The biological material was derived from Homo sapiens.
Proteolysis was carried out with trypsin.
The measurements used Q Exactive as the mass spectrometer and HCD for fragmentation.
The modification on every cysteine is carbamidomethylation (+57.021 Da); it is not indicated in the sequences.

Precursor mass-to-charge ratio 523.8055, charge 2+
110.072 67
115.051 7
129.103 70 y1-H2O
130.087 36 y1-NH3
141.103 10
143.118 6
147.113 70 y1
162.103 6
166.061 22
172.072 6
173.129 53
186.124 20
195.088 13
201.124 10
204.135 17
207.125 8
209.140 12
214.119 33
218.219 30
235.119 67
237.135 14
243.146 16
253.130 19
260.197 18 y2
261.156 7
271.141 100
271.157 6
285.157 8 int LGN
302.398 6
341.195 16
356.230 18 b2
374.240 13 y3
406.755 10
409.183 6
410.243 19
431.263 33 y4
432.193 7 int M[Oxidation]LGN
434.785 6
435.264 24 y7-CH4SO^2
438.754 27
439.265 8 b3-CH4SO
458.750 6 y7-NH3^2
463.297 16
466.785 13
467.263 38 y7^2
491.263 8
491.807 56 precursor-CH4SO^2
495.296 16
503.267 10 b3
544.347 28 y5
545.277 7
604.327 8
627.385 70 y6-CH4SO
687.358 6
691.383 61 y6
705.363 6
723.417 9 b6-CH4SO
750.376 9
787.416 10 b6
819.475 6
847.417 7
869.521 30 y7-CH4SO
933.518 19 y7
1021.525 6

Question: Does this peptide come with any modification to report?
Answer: Yes. Modification list: a diglycine remnant of ubiquitin on K2 and oxidation on M3.

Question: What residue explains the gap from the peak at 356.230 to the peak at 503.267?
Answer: The gap is 147.037, which matches methionine (M) with oxidation, residue mass 147.035.

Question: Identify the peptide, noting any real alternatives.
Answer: {"IK[GG]M[Oxidation]LGNIK": "99%"}